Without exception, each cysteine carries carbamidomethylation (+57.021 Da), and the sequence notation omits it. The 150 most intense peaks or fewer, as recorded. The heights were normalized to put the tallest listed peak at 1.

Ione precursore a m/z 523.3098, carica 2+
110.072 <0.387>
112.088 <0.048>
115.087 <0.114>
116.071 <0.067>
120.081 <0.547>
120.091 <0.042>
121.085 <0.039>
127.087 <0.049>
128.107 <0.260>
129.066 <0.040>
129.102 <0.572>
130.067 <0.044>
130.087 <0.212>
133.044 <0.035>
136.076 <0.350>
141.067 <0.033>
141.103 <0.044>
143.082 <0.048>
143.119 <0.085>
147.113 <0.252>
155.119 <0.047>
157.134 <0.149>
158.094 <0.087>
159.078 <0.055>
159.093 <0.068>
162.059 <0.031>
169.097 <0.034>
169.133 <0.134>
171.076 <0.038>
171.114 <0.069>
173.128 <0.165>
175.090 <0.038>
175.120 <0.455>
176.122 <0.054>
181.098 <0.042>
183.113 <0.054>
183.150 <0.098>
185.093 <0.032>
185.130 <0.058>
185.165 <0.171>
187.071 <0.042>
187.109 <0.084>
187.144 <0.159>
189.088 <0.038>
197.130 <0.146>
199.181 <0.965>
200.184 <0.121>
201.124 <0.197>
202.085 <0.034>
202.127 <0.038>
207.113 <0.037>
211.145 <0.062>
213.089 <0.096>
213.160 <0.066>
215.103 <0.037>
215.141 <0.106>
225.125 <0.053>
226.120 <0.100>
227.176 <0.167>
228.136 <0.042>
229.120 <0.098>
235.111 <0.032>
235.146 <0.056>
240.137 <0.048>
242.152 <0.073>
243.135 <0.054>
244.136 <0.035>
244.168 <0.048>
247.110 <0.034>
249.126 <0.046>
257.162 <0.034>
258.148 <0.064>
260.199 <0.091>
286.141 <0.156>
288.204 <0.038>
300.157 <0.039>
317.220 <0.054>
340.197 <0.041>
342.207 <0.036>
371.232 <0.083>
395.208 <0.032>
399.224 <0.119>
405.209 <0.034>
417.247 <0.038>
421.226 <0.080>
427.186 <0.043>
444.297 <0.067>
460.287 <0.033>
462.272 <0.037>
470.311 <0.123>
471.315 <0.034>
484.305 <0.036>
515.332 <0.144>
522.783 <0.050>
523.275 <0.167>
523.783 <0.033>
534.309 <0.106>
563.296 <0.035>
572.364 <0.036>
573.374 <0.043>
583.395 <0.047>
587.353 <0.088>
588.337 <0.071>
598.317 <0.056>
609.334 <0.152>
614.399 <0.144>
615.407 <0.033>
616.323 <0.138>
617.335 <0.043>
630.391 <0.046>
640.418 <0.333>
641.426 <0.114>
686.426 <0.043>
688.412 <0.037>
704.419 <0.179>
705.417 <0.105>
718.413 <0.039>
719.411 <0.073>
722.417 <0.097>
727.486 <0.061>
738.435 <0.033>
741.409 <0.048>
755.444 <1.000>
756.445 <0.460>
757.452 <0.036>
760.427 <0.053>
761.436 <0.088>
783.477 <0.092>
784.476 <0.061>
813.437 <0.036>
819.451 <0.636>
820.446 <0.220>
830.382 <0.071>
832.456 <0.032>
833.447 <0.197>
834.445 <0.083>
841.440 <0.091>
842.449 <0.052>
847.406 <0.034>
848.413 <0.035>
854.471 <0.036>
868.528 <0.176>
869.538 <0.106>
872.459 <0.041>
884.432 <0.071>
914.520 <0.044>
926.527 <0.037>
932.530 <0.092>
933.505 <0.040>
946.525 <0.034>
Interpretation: IIDGLLVM(ox)R [0.99]
Modified residues: oxidation on M8
Molecular formula: C46H84N12O13S
Monoisotopic mass: 1044.6002 Da
Precursor error: +4.7 ppm
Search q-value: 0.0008
Taxon: Homo sapiens
Precursor neutral mass: 1044.605 Da
Order taken from the database: V7-M8
Ions assigned: 112.088 = imm(R-NH3), 158.094 = y1-NH3, 175.120 = y1, 176.122 = y1 isotope, 199.181 = a2, 200.184 = a2 isotope, 227.176 = b2, 286.141 = IDG internal, 342.207 = b3, 371.232 = a4, 399.224 = b4, 421.226 = y3, 470.311 = y4-CH4SO, 471.315 = y4-CH4SO isotope, 534.309 = y4, 583.395 = y5-CH4SO, 640.418 = y6-CH4SO, 641.426 = y6-CH4SO isotope, 704.419 = y6, 705.417 = y6 isotope, 755.444 = y7-CH4SO, 756.445 = y7-CH4SO isotope, 757.452 = y7-CH4SO 2nd isotope, 819.451 = y7, 868.528 = y8-CH4SO, 869.538 = y8-CH4SO isotope, 914.520 = y8-H2O, 932.530 = y8

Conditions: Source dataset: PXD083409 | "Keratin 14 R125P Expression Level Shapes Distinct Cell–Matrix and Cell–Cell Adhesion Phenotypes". The sample originates from Homo sapiens. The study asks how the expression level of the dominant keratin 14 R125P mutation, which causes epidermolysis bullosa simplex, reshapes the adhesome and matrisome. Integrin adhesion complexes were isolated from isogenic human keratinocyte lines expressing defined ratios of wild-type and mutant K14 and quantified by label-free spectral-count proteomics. Conditions of this sample: material: integrin adhesion complexes from keratinocytes; time: 72 h culture; extract: DTBP-crosslinked integrin adhesion complex isolation, in-gel trypsin digestion. Digestion of the proteins employed trypsin. The instrument was Q Exactive HF.